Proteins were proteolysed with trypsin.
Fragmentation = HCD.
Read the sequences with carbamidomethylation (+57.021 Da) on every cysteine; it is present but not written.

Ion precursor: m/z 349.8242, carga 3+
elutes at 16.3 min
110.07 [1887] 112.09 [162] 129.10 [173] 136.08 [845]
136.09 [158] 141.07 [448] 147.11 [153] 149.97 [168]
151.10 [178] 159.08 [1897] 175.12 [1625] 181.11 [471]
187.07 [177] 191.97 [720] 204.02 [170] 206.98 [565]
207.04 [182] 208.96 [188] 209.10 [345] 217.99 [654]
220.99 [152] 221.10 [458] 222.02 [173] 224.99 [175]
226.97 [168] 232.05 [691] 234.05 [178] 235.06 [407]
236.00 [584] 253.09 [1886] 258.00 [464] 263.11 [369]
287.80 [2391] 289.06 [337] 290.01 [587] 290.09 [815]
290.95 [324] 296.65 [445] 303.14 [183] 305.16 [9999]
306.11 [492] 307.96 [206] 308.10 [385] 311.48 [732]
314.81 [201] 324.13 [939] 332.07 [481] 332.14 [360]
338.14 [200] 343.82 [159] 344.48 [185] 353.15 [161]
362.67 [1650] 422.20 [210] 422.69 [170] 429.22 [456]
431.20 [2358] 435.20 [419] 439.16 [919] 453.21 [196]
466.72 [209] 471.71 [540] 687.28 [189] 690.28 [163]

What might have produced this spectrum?
* DAHDYRDR (0.98)

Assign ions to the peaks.
- Imm-H, 110.07
- Imm-R-NH3, 112.09
- Imm-Y, 136.08
- a2, 159.08
- y1, 175.12
- internal AH-CO, 181.11
- b2, 187.07
- internal AH, 209.10
- internal HD, 253.09
- y6³⁺, 287.80
- y4-NH3²⁺, 296.65
- y4²⁺, 305.16
- b3-H2O, 306.11
- y7³⁺, 311.48
- b3, 324.13
- p-H2O³⁺, 343.82
- y5²⁺, 362.67
- y6-H2O²⁺, 422.20
- y6-NH3²⁺, 422.69
- y3-NH3, 429.22
- y6²⁺, 431.20
- internal DYR, 435.20
- b4, 439.16
- y7²⁺, 466.72